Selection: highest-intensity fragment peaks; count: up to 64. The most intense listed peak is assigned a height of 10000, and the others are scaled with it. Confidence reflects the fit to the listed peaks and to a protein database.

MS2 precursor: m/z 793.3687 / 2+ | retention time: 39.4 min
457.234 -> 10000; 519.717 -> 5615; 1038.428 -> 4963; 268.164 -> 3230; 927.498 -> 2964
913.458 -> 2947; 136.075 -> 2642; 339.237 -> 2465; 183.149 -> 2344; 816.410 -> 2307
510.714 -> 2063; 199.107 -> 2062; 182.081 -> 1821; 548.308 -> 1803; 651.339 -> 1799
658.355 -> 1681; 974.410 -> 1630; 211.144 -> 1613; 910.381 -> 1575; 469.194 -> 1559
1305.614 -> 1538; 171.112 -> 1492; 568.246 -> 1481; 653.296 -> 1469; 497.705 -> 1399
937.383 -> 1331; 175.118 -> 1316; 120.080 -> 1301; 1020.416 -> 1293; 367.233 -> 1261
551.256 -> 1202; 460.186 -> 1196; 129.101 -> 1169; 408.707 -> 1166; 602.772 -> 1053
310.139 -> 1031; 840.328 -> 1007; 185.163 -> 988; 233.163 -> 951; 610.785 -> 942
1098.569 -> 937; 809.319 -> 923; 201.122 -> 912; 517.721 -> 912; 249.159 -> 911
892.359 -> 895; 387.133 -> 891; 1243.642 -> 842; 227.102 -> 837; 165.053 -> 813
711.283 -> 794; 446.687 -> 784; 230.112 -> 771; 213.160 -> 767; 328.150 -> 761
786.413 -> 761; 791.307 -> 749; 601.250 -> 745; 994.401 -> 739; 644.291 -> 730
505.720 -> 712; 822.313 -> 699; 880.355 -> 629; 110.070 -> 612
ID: TPEC(cam)PSHTQPLGVY
Assignment confidence: almost certain
Elemental formula: C69H104N18O23S; Precursor mass error: -0.9 ppm; Intensity explained: 42%; Bonds covered: 9 of 13; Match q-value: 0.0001; Order not fixed by the main ion series: T1-P2, P5-H7, L11-G12
Annotation:
182.081 → y1 +Y
548.308 → y5
1098.569 → y10
199.107 → b2 +TP
328.150 → b3 +E
809.319 → b7
910.381 → b8 +T
1038.428 → b9 +Q
519.717 → b9(2+)
568.246 → b10(2+) +P
653.296 → b12(2+) +LG
310.139 → b3-18
791.307 → b7-18
892.359 → b8-18
446.687 → b8-18(2+)
1020.416 → b9-18
510.714 → b9-18(2+)
644.291 → b12-18(2+)
171.112 → a2
268.164 → internal PLG
367.233 → internal PLGV
387.133 → internal PEC(cam)
551.256 → internal PSHTQ
110.070 → immonium H
136.075 → immonium Y

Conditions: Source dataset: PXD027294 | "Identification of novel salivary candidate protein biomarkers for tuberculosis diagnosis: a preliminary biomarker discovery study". Sample from Homo sapiens. Proteins were proteolysed with trypsin. Instrument and fragmentation method: Q Exactive, HCD.